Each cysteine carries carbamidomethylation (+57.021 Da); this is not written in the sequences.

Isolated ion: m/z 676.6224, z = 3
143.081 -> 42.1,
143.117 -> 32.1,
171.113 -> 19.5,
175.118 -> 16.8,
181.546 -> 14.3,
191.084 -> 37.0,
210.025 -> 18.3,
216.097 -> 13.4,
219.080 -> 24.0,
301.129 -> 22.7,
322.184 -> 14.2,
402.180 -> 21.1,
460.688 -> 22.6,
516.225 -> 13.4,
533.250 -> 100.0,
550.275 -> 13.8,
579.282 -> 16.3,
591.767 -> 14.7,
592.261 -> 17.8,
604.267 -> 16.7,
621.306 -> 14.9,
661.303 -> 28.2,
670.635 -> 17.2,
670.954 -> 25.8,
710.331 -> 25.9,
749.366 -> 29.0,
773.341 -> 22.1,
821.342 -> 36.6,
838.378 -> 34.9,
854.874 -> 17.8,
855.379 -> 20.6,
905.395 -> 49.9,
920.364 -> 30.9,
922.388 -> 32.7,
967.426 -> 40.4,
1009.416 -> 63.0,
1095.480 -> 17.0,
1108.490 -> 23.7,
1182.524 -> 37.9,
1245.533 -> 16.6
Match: SMTYHYHVSTCQPTCR
Reliability: very strong, 99%
Molecular formula: C84H126N26O27S3
Taxon: Homo sapiens
Assignments: 175.118 [y1], 191.084 [a2], 219.080 [b2], 301.129 [int YH], 402.180 [int TYH], 460.688 [b7²⁺], 516.225 [y4-NH3], 533.250 [y4], 604.267 [b10²⁺], 661.303 [y5], 670.954 [parent-NH3³⁺], 773.341 [y12²⁺], 821.342 [y6], 854.874 [y13²⁺], 855.379 [y13²⁺+i], 905.395 [y14²⁺], 920.364 [b7], 922.388 [y7], 1009.416 [y8], 1108.490 [y9], 1245.533 [y10]

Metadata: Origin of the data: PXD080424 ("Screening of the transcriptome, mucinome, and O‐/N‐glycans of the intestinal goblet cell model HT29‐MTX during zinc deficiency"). Organism: Homo sapiens. Enzyme: trypsin. Recorded with HCD fragmentation (instrument: Orbitrap Eclipse).